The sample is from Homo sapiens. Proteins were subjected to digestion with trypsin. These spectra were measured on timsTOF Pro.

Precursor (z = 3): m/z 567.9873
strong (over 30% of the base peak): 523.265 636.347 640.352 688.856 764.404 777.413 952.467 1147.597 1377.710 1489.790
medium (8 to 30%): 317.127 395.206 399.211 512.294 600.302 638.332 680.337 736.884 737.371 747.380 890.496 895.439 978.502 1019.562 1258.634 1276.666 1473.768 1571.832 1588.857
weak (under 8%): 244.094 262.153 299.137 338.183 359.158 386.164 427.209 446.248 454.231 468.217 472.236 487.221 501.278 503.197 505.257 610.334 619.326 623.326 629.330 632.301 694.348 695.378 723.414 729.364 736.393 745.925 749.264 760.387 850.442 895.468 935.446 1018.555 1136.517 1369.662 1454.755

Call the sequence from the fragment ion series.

The 3+ precursor ion, m/z 567.9873, has neutral mass 1700.940 Da.

y-ion ladder, read starting at the C-terminus, from H2O plus a proton (19.018):
y2 262.153: +243.135 = a gap that could be D + K, or R + S
y3 399.211: +137.058 = H
y4 512.294: +113.083 = L/I
y5 640.352: +128.058 = Q
y6 777.413: +137.061 = H
y7 890.496: +113.083 = L/I
y8 1018.555: +128.059 = Q
y9 1147.597: +129.042 = E
y? 1489.790: +342.193 = a gap that could be R + W
y? 1588.857: +99.067 = V
Gap between the last y ion and the whole peptide (MH+): 113.09 = L/I

From these steps alone: LV<342.193>EQLHQLH<243.135>. Mass does not tell L from I, so L stands for either.

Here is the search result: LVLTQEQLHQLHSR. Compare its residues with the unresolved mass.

LTQ weighs 342.190, for the gap of 342.193.
SR weighs 243.133, for the gap of 243.135.
Its calculated mass is 1700.932 Da, and the precursor gives 1700.940.

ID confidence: high
Assigned peaks:
y(2): 262.153
int(LHS): 338.183
int(TQE): 359.158
int(QEQ): 386.164
y(3): 399.211
y(4): 512.294
y(5)-NH3: 623.326
y(10)-H2O++: 629.330
y(10)++: 638.332
y(5): 640.352
y(11)-NH3++: 680.337
y(11)++: 688.856
y(12)-H2O++: 736.393
y(12)-NH3++: 736.884
y(6)-NH3: 760.387
y(6): 777.413
y(7): 890.496
y(8): 1018.555
y(8) M+1: 1019.562
y(9): 1147.597
y(10)-NH3: 1258.634
y(12): 1489.790
y(13)-NH3: 1571.832
y(13): 1588.857